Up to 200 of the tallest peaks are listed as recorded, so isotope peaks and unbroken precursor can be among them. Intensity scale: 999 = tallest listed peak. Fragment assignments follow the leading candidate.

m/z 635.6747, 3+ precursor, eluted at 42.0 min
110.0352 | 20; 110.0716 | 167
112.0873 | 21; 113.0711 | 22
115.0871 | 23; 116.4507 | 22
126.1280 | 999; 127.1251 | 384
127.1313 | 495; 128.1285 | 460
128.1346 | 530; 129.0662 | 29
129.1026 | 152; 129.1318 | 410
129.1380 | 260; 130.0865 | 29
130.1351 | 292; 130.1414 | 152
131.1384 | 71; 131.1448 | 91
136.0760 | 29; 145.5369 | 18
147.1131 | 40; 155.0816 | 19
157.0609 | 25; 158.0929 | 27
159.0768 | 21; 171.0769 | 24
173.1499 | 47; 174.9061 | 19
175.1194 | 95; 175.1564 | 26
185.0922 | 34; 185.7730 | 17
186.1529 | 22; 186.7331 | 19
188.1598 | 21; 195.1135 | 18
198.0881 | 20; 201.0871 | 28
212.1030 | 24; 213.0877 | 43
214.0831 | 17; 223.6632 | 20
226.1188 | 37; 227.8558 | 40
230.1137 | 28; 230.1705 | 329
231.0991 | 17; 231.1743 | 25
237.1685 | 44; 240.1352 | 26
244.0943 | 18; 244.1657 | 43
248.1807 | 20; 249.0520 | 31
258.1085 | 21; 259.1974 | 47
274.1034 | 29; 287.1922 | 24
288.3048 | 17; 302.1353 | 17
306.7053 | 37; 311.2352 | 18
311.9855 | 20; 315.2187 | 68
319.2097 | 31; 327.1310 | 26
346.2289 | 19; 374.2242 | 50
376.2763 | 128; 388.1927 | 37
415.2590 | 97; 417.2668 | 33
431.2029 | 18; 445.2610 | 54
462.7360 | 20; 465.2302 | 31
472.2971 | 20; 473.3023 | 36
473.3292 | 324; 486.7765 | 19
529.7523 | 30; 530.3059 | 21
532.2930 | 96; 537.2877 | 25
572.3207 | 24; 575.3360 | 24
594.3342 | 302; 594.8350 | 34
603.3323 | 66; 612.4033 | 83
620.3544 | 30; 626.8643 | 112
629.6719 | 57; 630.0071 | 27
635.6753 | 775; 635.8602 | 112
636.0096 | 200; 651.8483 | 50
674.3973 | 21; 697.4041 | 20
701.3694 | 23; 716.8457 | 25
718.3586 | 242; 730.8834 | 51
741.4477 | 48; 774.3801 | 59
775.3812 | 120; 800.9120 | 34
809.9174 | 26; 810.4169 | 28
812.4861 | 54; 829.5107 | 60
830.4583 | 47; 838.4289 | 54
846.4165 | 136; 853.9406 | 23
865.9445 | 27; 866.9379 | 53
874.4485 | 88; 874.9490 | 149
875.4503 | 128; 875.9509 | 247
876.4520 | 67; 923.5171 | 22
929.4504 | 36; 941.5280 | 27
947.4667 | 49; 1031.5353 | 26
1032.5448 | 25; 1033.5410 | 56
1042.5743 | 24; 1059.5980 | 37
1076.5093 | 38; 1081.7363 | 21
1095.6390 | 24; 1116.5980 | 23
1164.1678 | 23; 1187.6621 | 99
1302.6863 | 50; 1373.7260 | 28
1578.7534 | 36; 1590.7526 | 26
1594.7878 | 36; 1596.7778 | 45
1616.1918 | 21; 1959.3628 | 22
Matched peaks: [(376.2763, "y1 +K[TMT6plex]"), (473.3292, "y2 +P"), (237.1685, "y2++"), (315.2187, "y3++ +R"), (829.5107, "y5 +AE"), (415.2590, "y5++"), (1059.5980, "y7 +TE"), (530.3059, "y7++"), (1187.6621, "y9 +GA"), (594.3342, "y9++"), (1302.6863, "y10 +D"), (651.8483, "y10++"), (1373.7260, "y11 +A"), (730.8834, "y12++ +S"), (809.9174, "y14++ +SA"), (287.1922, "b1 +[TMT6plex]-G"), (374.2242, "b2 +S"), (445.2610, "b3 +A"), (532.2930, "b4 +S"), (603.3323, "b5 +A"), (718.3586, "b6 +D"), (775.3812, "b7 +G"), (846.4165, "b8 +A"), (947.4667, "b9 +T"), (1076.5093, "b10 +E"), (716.8457, "b13++ +AER"), (612.4033, "y3-NH3"), (306.7053, "y3-NH3++"), (741.4477, "y4-NH3"), (812.4861, "y5-NH3"), (941.5280, "y6-NH3"), (1042.5743, "y7-NH3"), (800.9120, "y14-H2O++"), (929.4504, "b9-H2O"), (259.1974, "a1"), (346.2289, "a2"), (417.2668, "a3"), (575.3360, "a5"), (629.6719, "precursor-H2O+++"), (635.6753, "precursor+++"), (129.0662, "internal-GA"), (159.0768, "internal-SA"), (201.0871, "internal-EA"), (212.1030, "internal-ASA-H2O"), (213.0877, "internal-TE-H2O"), (230.1137, "internal-ASA"), (231.0991, "internal-TE"), (244.0943, "internal-ADG"), (274.1034, "internal-SAD"), (302.1353, "internal-ATE"), (112.0873, "immonium R-NH3"), (230.1705, "cleaved tag"), (126.1280, "reporter ion"), (127.1251, "reporter ion"), (127.1313, "reporter ion"), (128.1285, "reporter ion"), (128.1346, "reporter ion"), (129.1318, "reporter ion"), (129.1380, "reporter ion"), (130.1351, "reporter ion"), (130.1414, "reporter ion"), (131.1384, "reporter ion"), (131.1448, "reporter ion"), (231.1743, "cleaved tag isotope"), (594.8350, "y9++ isotope"), (630.0071, "precursor-H2O+++ isotope"), (636.0096, "precursor+++ isotope"), (810.4169, "y14++ isotope")]
Sequences that fit:
1. [TMT6plex]-GSASADGATEAERPK[TMT6plex] | 0.99
PTMs: a TMT 6/10/11-plex tag on the N-terminus and a TMT 6/10/11-plex tag on K15
Calculated monoisotopic mass: 1904.0005 Da
Backbone bonds with an ion: 13 of 14
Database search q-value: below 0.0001
Neutral mass: 1904.002 Da
Order taken from the database: A11-E12

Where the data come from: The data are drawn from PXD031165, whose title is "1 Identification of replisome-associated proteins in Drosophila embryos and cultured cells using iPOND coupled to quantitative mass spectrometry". The specimen is from Drosophila melanogaster. The sample: extract: iPOND streptavidin pull-down of EdU-labelled nascent chromatin; multiplexed conditions: EdU pulse and thymidine chase replicates. Proteolysis: trypsin. The fragmentation method was HCD.